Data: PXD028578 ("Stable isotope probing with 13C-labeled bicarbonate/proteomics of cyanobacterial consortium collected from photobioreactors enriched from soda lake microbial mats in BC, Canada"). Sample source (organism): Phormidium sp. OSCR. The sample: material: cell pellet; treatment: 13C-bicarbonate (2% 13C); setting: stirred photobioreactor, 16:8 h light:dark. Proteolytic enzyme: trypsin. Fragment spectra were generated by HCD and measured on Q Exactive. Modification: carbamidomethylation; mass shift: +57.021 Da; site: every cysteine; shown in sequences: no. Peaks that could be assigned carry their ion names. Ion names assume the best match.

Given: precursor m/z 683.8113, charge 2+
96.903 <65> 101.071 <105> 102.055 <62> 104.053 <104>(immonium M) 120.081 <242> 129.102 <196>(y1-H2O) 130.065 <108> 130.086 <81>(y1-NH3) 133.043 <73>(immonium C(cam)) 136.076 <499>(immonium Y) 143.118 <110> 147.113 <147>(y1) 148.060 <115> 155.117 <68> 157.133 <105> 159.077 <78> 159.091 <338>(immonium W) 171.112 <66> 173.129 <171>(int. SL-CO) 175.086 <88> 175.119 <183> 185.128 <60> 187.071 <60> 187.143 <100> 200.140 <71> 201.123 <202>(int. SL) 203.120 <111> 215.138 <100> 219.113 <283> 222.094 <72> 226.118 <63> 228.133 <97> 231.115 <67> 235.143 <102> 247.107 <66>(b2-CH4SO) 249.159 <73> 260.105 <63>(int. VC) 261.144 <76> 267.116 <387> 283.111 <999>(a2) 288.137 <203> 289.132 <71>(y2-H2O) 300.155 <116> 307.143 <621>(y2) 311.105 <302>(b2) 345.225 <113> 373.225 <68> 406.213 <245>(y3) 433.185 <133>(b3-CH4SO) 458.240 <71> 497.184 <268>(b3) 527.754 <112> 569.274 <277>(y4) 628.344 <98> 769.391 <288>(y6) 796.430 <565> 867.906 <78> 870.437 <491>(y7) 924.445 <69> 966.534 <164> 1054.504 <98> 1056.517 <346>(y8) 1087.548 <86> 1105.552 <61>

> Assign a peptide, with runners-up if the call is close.
M(ox)YWTSLYVCK - 99%

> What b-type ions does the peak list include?
b2 and b3.

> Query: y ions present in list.
y1, y2, y3, y4, y6, y7 and y8.